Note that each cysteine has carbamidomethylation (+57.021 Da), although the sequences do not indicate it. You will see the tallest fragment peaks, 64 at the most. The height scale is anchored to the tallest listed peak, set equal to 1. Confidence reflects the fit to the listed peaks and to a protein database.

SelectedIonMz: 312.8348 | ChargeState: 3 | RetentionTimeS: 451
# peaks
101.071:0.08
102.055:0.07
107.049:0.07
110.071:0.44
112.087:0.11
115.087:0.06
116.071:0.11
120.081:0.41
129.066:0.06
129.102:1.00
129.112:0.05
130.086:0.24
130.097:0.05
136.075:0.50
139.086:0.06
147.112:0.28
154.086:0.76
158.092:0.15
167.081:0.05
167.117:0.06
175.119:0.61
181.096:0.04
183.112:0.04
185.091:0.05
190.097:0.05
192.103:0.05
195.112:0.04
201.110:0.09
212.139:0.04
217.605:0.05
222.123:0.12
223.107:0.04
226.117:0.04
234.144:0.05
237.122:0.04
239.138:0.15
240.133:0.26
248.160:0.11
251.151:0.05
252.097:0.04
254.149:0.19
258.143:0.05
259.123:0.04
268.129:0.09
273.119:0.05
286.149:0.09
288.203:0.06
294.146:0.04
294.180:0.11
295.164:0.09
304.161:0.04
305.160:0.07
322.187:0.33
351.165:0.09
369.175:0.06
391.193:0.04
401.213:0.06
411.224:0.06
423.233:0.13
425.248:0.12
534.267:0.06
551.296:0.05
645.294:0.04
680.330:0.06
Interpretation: QKEQTFR, 99%
Formula: C40H65N13O13; Precursor error: +0.1 ppm; Share of listed intensity explained: 30%; Bonds covered: 5 of 6; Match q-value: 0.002; Source protein: 2-hydroxyacyl-CoA lyase 2 (ILVBL, A1L0T0); Position in protein: 428-434; Order taken from the database: Q1-K2
Marked peaks: 175.119 is y(1); 120.081 is b(2)-H2O²⁺; 322.187 is y(2); 240.133 is b(2)-NH3; 158.092 is y(1)-NH3; 423.233 is y(3); 112.087 is immonium R-NH3; 101.071 is a(1); 102.055 is immonium E; 305.160 is y(2)-NH3; 534.267 is y(4)-NH3; 369.175 is b(3)-NH3; 680.330 is y(5); 551.296 is y(4); 185.091 is b(3)-NH3²⁺; 129.112 is immonium R

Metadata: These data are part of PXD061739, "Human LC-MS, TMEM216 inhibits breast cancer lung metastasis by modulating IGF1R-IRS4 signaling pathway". The analysed material came from Homo sapiens. Sample details: strain: 293FT; material: cells; genotype: Flag-TMEM216 expression; treatment: Flag pull-down, bait TMEM216; extract: anti-Flag affinity eluate, SDS-PAGE gel band. The peptides come from proteins digested with trypsin. Spectra from Q Exactive, fragmentation method HCD.